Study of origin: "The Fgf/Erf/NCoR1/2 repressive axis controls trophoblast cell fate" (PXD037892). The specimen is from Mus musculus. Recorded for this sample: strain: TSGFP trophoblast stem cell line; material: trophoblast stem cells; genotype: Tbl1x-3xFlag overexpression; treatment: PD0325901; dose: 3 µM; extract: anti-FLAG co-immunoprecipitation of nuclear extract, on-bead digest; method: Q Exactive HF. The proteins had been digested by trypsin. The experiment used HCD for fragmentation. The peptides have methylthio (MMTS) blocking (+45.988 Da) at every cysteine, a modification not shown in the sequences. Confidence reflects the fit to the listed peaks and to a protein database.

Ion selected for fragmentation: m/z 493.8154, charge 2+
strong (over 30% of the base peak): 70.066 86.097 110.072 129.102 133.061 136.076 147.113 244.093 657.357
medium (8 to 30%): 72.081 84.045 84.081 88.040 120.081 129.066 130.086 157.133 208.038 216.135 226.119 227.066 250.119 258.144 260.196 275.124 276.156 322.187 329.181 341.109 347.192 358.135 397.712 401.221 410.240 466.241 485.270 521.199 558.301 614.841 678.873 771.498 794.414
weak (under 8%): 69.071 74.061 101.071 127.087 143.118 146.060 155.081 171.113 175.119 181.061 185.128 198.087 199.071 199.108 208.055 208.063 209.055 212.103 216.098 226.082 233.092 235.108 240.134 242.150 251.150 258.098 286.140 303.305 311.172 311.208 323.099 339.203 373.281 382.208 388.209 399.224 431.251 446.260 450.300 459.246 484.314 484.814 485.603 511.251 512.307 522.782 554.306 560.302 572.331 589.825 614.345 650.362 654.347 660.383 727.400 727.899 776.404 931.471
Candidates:
* SKGDLLLLK 95%
Formula: C45H83N11O13; Calculated mass: 985.6172 Da; Mass error: -0.9 ppm; Share of listed intensity explained: 30%; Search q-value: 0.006; Precursor neutral mass: 985.616 Da
Assignments: y1-18 129.102, imm. L/I 86.097, y1 147.113, imm. K-17 84.081, y7 771.498, y1-17 130.086, imm. D 88.040, b2 216.135, y2 260.196, y8^2 450.300, b2-17 199.108, y3 373.281, b6 614.345, p-18^2 484.814
Apparently also in the isolation window: DQNYPGAIAIHHPNVAEK, charge 4, m/z 494.25; its peaks: b2 244.093, y2 276.156, y3 347.192, b3 358.135, y4 446.260, b4 521.199, y5 560.302, y6 657.357, y7 794.414, y8 931.471